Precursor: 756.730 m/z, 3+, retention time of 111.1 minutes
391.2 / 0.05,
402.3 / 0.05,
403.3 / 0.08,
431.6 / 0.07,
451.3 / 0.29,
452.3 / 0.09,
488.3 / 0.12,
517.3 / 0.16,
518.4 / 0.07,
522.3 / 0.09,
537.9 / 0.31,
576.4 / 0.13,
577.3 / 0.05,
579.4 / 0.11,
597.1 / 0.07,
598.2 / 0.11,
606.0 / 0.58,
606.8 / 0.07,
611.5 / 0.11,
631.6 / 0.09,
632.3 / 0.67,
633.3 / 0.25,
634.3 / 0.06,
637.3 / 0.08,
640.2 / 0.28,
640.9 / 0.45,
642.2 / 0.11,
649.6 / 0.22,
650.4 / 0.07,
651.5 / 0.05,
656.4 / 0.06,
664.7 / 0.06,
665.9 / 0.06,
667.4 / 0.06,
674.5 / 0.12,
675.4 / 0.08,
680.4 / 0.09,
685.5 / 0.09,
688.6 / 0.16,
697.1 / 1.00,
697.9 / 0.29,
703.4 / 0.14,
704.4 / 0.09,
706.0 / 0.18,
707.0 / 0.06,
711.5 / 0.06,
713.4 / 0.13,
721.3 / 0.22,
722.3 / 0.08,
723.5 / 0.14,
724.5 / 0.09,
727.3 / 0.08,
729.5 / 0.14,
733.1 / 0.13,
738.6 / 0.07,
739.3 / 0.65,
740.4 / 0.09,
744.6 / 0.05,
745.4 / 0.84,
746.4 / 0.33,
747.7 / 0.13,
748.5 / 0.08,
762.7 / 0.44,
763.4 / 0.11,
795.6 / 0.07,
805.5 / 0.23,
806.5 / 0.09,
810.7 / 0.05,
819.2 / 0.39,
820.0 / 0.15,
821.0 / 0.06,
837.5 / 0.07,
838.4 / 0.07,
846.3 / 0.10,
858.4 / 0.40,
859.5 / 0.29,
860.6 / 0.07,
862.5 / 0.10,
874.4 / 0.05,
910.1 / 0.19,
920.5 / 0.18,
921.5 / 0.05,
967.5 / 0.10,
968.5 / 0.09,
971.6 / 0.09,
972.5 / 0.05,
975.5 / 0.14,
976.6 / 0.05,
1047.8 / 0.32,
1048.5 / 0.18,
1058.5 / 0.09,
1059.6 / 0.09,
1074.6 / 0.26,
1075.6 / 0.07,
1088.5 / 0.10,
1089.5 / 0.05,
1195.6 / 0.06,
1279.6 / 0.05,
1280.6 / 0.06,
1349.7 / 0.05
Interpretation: [+304.2071]-ATVFDENESLLLDDNIR
Probability correct: 99%
Runners-up: n/a
Theoretical neutral mass: 2267.1606 Da
Bond coverage: 12 of 16
Organism: Rattus norvegicus
Fragment matches: y3 at 402.3, y4 at 517.3, y4 13C at 518.4, b3 at 576.4, b3 13C at 577.3, b8^2 at 606.0, y5 at 632.3, y5 13C at 633.3, b9^2 at 649.6, b10-18^2 at 697.1, b10^2 at 706.0, b4 at 723.5, y6-18 at 727.3, y6 at 745.4, y6 13C at 746.4, b11^2 at 762.7, b12^2 at 819.2, b5 at 838.4, y7 at 858.4, b6 at 967.5, y8 at 971.6, y8 13C at 972.5, b16^2 at 1047.8, y9 at 1058.5, b9-18 at 1279.6

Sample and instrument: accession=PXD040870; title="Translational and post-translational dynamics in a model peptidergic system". Sample source (organism): Rattus norvegicus. Proteome and phosphoproteome of rat supraoptic nucleus (neuronal cell bodies) and neurointermediate lobe (axonal terminals) were compared between control rats and rats water-deprived for 48 hours. Samples were TMTpro 16-plex labelled, pooled and fractionated by high pH reversed-phase chromatography before LC-MS/MS. Sample conditions: strain: Sprague Dawley; material: supraoptic nucleus (neuronal cell bodies); group: treatments mixed within TMT plex: control and 48 h water deprivation; fraction: 13. The sample was digested using trypsin. Recorded with CID fragmentation (instrument: Orbitrap Fusion Lumos). Expect fragment mass errors of up to 0.5 m/z.